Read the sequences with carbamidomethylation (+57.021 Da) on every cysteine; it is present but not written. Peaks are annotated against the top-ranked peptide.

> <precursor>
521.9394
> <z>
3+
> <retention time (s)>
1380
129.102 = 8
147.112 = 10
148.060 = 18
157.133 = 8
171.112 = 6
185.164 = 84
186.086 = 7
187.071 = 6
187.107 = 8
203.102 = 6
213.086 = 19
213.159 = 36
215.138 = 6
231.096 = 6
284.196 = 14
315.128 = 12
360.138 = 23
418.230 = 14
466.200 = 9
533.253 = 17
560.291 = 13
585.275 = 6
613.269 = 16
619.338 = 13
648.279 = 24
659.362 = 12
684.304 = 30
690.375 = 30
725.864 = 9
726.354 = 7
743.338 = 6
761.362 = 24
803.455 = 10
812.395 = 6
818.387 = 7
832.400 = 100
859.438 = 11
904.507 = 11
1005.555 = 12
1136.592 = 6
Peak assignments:
- 147.112: y1
- 619.338: y5
- 690.375: y6
- 803.455: y7
- 904.507: y8
- 1005.555: y9
- 1136.592: y10
- 725.864: y13(2+)
- 171.112: b2
- 129.102: y1-H2O
- 560.291: y10-NH3(2+)
- 743.338: b7-H2O
- 315.128: internal GEQ
Best hit: IGEQMTTIATDQKK
Confidence in the match: confident, 99%
Also possible: none
Modifications: none | Molecular formula: C65H114N18O24S | Monoisotopic mass: 1562.7974 Da | Mass error: -0.7 ppm | Explained intensity: 22% | Protein: Proteasome subunit beta type-3 (pbs-3, Q23237) | Measured neutral mass: 1562.796 Da | Residues the ladder does not order: E3-Q4, T10-K13

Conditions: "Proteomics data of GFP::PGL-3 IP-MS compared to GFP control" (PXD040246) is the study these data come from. The biological material was derived from Caenorhabditis elegans. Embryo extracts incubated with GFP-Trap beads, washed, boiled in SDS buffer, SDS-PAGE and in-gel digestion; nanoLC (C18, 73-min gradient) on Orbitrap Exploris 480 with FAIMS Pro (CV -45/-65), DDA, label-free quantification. Sample conditions: material: embryos; treatment: heat stress (26 °C); extract: GFP-Trap immunoprecipitation. The digest was prepared with trypsin. Measured on Orbitrap Exploris 480 (HCD).